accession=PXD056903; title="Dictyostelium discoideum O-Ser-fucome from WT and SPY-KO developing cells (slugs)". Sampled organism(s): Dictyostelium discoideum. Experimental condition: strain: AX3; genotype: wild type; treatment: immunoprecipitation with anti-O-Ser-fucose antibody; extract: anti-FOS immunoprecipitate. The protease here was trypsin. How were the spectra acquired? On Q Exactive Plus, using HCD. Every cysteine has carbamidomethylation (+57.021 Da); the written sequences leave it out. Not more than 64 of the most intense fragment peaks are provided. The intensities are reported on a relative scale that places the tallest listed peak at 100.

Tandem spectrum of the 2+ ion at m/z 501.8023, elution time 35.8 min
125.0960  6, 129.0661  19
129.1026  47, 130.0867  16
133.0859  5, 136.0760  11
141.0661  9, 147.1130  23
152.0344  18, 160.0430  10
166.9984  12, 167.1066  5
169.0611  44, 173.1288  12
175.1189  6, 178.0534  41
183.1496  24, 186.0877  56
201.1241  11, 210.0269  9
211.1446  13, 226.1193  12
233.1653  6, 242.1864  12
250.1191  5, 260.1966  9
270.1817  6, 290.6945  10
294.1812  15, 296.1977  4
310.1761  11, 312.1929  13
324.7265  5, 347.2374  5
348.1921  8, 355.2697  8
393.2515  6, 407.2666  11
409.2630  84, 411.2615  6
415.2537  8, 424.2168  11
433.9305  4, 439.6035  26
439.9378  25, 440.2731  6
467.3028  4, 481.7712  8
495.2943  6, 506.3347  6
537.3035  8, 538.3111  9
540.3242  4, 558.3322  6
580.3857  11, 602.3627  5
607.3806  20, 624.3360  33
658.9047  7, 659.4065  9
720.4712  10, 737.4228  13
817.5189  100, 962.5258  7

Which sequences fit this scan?
GQPLTVFIK
Reliability: very strong
Not ruled out: none

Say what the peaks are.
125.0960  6 ?, 129.0661  19 ?
129.1026  47 y1-H2O, 130.0867  16 y1-NH3
133.0859  5 ?, 136.0760  11 ?
141.0661  9 ?, 147.1130  23 y1
152.0344  18 ?, 160.0430  10 ?
166.9984  12 ?, 167.1066  5 ?
169.0611  44 b2-NH3, 173.1288  12 ?
175.1189  6 ?, 178.0534  41 ?
183.1496  24 ?, 186.0877  56 b2
201.1241  11 ?, 210.0269  9 ?
211.1446  13 ?, 226.1193  12 ?
233.1653  6 ?, 242.1864  12 y2-H2O
250.1191  5 ?, 260.1966  9 y2
270.1817  6 ?, 290.6945  10 ?
294.1812  15 int. PLT-H2O, 296.1977  4 ?
310.1761  11 ?, 312.1929  13 int. PLT
324.7265  5 ?, 347.2374  5 ?
348.1921  8 int. TVF, 355.2697  8 ?
393.2515  6 ?, 407.2666  11 y3
409.2630  84 y7++, 411.2615  6 int. PLTV
415.2537  8 ?, 424.2168  11 ?
433.9305  4 ?, 439.6035  26 ?
439.9378  25 ?, 440.2731  6 ?
467.3028  4 ?, 481.7712  8 ?
495.2943  6 ?, 506.3347  6 y4
537.3035  8 ?, 538.3111  9 ?
540.3242  4 ?, 558.3322  6 int. PLTVF
580.3857  11 ?, 602.3627  5 ?
607.3806  20 y5, 624.3360  33 ?
658.9047  7 ?, 659.4065  9 ?
720.4712  10 y6, 737.4228  13 ?
817.5189  100 y7, 962.5258  7 ?

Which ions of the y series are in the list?
y1, y2, y3, y4, y5, y6 and y7.

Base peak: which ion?
The m/z 817.5189 peak is y7, meaning the last 7 residues (PLTVFIK), charge 1+.

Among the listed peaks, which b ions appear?
b2.

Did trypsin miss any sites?
Count: 0.